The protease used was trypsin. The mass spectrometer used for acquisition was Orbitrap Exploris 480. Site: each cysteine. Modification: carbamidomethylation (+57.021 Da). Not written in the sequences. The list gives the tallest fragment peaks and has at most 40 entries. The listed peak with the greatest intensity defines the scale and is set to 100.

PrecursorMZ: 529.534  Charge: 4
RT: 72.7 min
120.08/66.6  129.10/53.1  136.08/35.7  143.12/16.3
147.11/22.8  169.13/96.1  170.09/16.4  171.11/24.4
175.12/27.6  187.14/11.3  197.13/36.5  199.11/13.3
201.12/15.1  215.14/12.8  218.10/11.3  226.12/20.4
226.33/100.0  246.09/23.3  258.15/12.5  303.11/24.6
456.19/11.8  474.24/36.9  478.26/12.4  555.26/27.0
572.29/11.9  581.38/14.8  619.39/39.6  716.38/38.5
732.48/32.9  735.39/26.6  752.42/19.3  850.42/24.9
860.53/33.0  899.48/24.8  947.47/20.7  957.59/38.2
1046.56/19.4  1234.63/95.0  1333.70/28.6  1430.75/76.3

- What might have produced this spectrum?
  NMGLVGIPVSTFFSRPHQK (prob. 98%)

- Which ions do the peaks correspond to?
  120.08: imm F, 129.10: y1-H2O+, 147.11: y1+, 218.10: a2+, 246.09: b2+, 258.15: y2-NH3+, 303.11: b3+, 555.26: b6-NH3+, 572.29: b6+, 735.39: y6-NH3+, 752.42: y6+, 899.48: y7+, 1046.56: y8+, 1234.63: y10+, 1333.70: y11+, 1430.75: y12+

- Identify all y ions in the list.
  y1, y6, y7, y8, y10, y11 and y12.

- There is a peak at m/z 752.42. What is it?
  The identity of the m/z 752.42 peak is y6+: the last 6 residues (SRPHQK), charge 1+.

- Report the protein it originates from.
  Kynurenine--oxoglutarate transaminase 1 (Kyat1, Q08415), residues 373 to 391.

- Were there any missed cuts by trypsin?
  Missed sites: 0.